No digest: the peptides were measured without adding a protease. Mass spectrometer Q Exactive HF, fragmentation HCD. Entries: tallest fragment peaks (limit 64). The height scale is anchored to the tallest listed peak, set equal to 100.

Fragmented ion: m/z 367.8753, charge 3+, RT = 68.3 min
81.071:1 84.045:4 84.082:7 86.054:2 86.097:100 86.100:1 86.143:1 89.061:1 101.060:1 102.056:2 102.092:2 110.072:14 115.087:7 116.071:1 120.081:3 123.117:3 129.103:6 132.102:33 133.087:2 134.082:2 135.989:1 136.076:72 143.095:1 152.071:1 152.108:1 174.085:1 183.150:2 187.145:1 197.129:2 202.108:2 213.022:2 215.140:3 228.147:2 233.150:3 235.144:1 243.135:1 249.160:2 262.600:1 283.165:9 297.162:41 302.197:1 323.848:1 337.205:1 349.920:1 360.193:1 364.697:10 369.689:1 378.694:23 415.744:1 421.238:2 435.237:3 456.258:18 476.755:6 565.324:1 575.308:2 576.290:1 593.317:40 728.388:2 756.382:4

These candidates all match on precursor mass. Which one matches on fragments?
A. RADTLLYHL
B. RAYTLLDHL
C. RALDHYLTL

Option C, RALDHYLTL. Matched b and y ions stand at 2 for A, 2 for B and 9 for C.

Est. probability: 0.99
Assigned peaks:
* 86.097 = imm(L/I)
* 136.076 = imm(Y)
* 297.162 = b(5)(2+)
* 593.317 = b(5)
* 132.102 = y(1)
* 378.694 = b(6)(2+)
* 456.258 = b(4)
* 110.072 = imm(H)
* 476.755 = b(8)-H2O(2+)
* 756.382 = b(6)
* 435.237 = b(7)(2+)
* 233.150 = y(2)
* 215.140 = y(2)-H2O
* 575.308 = b(5)-H2O
* 728.388 = a(6)
* 228.147 = b(2)
* 369.689 = b(6)-H2O(2+)
* 565.324 = a(5)
* 576.290 = b(5)-NH3